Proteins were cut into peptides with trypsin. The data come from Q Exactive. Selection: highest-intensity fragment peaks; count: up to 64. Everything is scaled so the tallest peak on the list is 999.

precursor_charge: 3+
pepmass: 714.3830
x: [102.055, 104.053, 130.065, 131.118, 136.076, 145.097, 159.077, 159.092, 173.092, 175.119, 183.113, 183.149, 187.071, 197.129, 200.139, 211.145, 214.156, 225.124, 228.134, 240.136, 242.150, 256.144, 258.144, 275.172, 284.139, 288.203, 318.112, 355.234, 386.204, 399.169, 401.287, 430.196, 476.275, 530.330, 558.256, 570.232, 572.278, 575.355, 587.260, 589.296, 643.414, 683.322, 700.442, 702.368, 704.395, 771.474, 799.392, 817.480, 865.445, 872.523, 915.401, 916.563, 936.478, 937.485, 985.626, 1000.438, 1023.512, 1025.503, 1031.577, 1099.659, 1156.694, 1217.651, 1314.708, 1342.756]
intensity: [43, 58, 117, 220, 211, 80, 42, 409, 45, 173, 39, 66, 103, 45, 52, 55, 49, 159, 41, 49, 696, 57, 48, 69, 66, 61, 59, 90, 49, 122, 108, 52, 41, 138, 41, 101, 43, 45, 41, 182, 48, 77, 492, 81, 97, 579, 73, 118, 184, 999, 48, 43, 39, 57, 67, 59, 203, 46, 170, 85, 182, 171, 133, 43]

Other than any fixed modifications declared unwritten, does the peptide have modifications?
No.

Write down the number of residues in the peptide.
A total of 20 residues.

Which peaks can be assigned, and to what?
| m/z | ion |
|---|---|
| 175.12 | y1 +R |
| 288.20 | y2 +I |
| 401.29 | y3 +L |
| 530.33 | y4 +E |
| 643.41 | y5 +L |
| 700.44 | y6 +G |
| 771.47 | y7 +A |
| 872.52 | y8 +T |
| 1099.66 | y10 +NI |
| 1342.76 | y12 +WG |
| 865.45 | y16++ |
| 242.15 | b2 +LQ |
| 355.23 | b3 +I |
| 799.39 | b8 |
| 225.12 | b2-NH3 |
| 214.16 | a2 |
| 145.10 | int(TA-CO) |
| 173.09 | int(TA) |
| 200.14 | int(NI-CO) |
| 228.13 | int(NI) |
| 386.20 | int(GNIT) |
| 102.06 | immonium E |
| 159.09 | immonium W |

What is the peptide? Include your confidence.
LQIGGSDQWGNITAGLELIR [99%]

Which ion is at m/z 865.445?
The m/z 865.445 peak is y16++, meaning the last 16 residues (GSDQWGNITAGLELIR), charge 2+.